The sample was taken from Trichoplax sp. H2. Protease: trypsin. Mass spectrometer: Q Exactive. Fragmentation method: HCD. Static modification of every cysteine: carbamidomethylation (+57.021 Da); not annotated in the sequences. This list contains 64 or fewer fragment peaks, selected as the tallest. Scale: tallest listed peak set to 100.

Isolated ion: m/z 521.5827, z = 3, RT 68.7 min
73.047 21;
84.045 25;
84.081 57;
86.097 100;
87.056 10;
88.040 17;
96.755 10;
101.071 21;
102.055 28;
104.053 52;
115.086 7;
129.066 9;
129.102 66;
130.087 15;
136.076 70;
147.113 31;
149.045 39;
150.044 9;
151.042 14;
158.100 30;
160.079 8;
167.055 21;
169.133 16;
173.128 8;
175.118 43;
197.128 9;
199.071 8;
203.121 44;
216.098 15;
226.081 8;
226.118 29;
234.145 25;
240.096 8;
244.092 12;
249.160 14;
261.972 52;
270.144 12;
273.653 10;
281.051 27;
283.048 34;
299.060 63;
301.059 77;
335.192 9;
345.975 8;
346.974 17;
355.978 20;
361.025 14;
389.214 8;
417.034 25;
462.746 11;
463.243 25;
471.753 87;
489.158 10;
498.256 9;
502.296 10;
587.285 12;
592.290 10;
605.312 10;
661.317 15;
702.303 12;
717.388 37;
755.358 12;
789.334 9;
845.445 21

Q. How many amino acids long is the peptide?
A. 13 amino acid residues.

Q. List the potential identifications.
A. RAETEDSLYYTSK [high, 99%]

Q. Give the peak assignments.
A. immonium L/I 86.097, immonium Y 136.076, y1-H2O 129.102, immonium K-NH3 84.081, y1 147.113, immonium E 102.055, y2 234.145, immonium E-H2O 84.045, immonium D 88.040, y5 661.317, y1-NH3 130.087, b6 702.303, y3 335.192, y4 498.256, b7 789.334

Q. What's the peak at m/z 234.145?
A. m/z 234.145 corresponds to y2, i.e. the last 2 residues (SK), charge 1+.

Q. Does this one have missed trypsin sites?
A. The chain stayed uncut after R1, which makes 1.